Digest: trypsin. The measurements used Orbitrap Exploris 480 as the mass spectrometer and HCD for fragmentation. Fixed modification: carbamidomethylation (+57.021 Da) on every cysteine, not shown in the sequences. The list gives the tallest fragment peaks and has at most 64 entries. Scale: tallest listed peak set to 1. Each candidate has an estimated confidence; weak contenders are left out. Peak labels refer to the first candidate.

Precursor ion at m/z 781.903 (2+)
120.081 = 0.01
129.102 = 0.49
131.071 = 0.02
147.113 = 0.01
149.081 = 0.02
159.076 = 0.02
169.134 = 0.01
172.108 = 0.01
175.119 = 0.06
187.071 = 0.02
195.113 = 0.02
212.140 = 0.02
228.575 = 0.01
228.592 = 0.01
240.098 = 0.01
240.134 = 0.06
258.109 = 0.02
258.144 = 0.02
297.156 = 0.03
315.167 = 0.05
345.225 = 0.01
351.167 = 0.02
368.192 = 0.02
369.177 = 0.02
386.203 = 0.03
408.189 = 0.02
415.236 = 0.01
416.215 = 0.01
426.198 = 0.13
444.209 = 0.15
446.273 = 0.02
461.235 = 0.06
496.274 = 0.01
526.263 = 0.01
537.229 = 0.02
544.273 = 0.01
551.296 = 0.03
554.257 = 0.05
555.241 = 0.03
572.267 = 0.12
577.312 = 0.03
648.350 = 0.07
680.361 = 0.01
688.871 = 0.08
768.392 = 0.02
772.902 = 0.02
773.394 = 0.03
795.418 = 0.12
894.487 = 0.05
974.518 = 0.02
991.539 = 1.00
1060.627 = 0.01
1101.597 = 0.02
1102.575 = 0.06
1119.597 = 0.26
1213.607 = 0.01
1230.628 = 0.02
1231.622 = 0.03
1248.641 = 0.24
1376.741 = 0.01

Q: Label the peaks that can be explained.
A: 175.119 is y1 +R | 345.225 is y3 +GL | 446.273 is y4 +T | 577.312 is y5 +M | 648.350 is y6 +A | 795.418 is y7 +F | 894.487 is y8 +V | 991.539 is y9 +P | 496.274 is y9²⁺ | 1119.597 is y10 +Q | 1248.641 is y11 +E | 1376.741 is y12 +K | 688.871 is y12²⁺ | 187.071 is b2 +GE | 315.167 is b3 +K | 444.209 is b4 +E | 572.267 is b5 +Q | 768.392 is b7 +PV | 974.518 is y9-NH3 | 1101.597 is y10-H2O | 1102.575 is y10-NH3 | 551.296 is y10-H2O²⁺ | 1230.628 is y11-H2O | 1231.622 is y11-NH3 | 680.361 is y12-NH3²⁺ | 297.156 is b3-H2O | 426.198 is b4-H2O | 554.257 is b5-H2O | 555.241 is b5-NH3 | 159.076 is a2 | 416.215 is a4 | 544.273 is a5 | 772.902 is p-H2O²⁺ | 773.394 is p-NH3²⁺ | 240.098 is int EQ-H2O | 240.134 is int EK-H2O | 258.109 is int EQ | 258.144 is int EK | 368.192 is int KEQ-H2O | 386.203 is int KEQ | 415.236 is int PVFA | 120.081 is immonium F

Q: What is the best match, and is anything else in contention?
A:
1. GEKEQPVFAMTGLR (0.99)

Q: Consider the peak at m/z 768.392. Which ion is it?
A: The ion b7 gives the peak at m/z 768.392; it corresponds to the first 7 residues (GEKEQPV), charge 1+.

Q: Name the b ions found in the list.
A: b2, b3, b4, b5 and b7.